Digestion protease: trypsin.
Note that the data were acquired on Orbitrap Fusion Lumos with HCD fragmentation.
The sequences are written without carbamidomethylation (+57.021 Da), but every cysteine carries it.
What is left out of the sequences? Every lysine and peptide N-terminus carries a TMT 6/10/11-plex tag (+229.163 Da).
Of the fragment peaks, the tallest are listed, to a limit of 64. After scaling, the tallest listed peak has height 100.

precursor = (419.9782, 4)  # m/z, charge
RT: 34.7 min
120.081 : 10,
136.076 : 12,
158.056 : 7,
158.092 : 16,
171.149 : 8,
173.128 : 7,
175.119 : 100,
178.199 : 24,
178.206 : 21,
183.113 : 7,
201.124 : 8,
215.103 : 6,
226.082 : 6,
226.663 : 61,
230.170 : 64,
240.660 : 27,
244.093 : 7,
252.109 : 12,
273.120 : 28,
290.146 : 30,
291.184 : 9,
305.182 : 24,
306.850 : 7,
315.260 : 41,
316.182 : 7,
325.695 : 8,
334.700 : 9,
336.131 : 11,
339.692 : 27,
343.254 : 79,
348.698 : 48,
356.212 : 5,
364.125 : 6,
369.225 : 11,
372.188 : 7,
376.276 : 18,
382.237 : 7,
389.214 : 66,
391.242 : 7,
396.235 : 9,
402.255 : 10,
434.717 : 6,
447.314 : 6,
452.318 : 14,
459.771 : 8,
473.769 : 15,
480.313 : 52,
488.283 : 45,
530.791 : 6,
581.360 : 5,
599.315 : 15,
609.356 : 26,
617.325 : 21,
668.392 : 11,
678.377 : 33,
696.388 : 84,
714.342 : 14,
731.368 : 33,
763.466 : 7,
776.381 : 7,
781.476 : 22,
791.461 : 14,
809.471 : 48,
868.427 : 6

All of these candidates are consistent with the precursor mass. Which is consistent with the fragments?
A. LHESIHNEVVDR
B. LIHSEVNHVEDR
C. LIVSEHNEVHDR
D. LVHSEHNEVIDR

Option A. Ion matches (b and y): 19 for A, 6 for B, 3 for C and 3 for D.

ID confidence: 99%
Peak identities: 158.09: y1-NH3; 173.13: internal SI-CO; 175.12: y1; 183.11: internal SI-H2O; 201.12: internal SI; 215.10: internal VD; 226.08: internal NE-H2O; 230.17: intact tag; 240.66: b2 2+; 244.09: internal NE; 252.11: internal HN; 273.12: y2-NH3; 290.15: y2; 305.18: b3 2+; 315.26: a1; 316.18: b6 3+; 339.69: b4-H2O 2+; 343.25: b1; 348.70: b4 2+; 372.19: y3-NH3; 389.21: y3; 396.24: b5-H2O 2+; 434.72: y7 2+; 452.32: a2; 473.77: b6 2+; 480.31: b2; 488.28: y4; 530.79: b7 2+; 581.36: a3; 599.32: y5-H2O; 609.36: b3; 617.33: y5; 668.39: a4; 678.38: b4-H2O; 696.39: b4; 714.34: y6-NH3; 731.37: y6; 781.48: a5; 791.46: b5-H2O; 809.47: b5; 868.43: y7